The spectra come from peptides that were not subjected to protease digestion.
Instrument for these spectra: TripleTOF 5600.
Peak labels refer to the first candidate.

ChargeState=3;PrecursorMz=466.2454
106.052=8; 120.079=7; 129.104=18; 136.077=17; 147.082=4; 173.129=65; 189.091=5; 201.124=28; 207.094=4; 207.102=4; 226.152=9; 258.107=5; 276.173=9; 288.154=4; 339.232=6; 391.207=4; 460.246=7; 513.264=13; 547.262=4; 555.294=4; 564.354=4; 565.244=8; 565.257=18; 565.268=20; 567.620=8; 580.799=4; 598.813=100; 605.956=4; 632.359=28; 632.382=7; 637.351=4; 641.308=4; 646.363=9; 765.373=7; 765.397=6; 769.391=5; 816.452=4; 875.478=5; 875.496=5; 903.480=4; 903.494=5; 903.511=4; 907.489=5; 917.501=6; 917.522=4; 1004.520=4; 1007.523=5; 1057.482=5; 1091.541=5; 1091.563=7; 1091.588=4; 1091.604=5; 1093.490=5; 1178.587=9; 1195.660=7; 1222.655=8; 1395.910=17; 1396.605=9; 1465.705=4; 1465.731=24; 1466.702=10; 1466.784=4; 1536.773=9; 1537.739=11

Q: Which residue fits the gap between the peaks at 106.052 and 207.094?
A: The residue mass of threonine (T) is 101.048, which matches the gap of 101.042.

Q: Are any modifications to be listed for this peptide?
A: Negative.

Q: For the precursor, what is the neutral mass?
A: The neutral mass is 1395.714 Da, from (m/z − 1.00728) × 3.

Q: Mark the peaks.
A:
ion	m/z
y1 +S	106.05
y2 +T	207.09
y6	632.36
y8 +KD	875.48
y10^2 +SF	555.29
y11^2 +S	598.81
b2 +SI	201.12
b3 +S	288.15
b7	765.37
b12^2	646.36
y2-18	189.09
y9-18	1004.52
y10-18	1091.56
y11-18	1178.59
b12-18^2	637.35
a2	173.13
parent-18^3	460.25
PK internal	226.15
FK internal	276.17
PKI internal	339.23
Imm-F	120.08

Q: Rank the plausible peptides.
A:
#1 SISSFKDPKISTS | confident

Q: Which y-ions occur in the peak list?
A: y1, y2, y6, y8, y10 and y11.

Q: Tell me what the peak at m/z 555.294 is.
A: m/z 555.294 is y10^2: the last 10 residues (SFKDPKISTS), charge 2+.

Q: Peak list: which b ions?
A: b2, b3, b7 and b12.